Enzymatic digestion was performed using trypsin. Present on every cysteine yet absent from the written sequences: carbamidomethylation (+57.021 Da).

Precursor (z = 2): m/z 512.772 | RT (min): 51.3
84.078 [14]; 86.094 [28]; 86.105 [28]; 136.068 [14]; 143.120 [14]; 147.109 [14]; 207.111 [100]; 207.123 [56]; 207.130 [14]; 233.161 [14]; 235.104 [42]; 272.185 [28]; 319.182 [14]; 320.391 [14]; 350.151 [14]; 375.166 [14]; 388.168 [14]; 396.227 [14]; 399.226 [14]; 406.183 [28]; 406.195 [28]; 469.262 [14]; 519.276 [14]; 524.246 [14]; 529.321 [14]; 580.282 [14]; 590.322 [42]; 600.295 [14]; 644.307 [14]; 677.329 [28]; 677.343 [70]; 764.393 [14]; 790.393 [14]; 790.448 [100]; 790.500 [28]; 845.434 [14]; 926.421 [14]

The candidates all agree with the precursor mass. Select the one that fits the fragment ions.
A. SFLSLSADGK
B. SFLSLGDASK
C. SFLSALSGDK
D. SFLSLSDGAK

C

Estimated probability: 99%
Interpreted peaks: 207.111: a2+, 677.343: y7+, 235.104: b2+, 590.322: y6+, 86.094: Imm-L/I, 406.195: y4+, 469.262: y9++, 519.276: y5+